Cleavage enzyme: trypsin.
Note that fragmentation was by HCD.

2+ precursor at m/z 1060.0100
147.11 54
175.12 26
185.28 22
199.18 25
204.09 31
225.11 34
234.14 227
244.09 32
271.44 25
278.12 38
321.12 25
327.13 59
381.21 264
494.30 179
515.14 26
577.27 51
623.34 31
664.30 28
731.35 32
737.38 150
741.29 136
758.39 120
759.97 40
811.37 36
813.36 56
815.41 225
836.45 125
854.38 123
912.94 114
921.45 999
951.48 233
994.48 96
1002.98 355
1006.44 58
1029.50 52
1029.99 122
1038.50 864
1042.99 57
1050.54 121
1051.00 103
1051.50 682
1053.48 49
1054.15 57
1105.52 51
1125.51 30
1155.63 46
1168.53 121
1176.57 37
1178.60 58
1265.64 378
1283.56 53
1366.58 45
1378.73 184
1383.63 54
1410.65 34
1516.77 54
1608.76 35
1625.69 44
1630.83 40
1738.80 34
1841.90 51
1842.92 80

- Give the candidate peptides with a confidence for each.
  [Carbamyl]-AYPDNHLSQVDVNELFSK
How sure: 99%

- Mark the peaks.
  147.11: y1; 234.14: y2; 244.09: int NE; 278.12: b2; 327.13: int PDN; 381.21: y3; 494.30: y4; 577.27: int PDNHL; 623.34: y5; 737.38: y6; 741.29: b6; 758.39: y13(2+); 813.36: b14(2+); 815.41: y14(2+); 836.45: y7; 854.38: b7; 912.94: y16-17(2+); 921.45: y16(2+); 951.48: y8; 994.48: y17-17(2+); 1002.98: y17(2+); 1050.54: y9; 1051.00: precursor-18(2+); 1051.50: precursor-17(2+); 1168.53: b10; 1178.60: y10; 1265.64: y11; 1283.56: b11; 1378.73: y12; 1738.80: b15; 1841.90: y16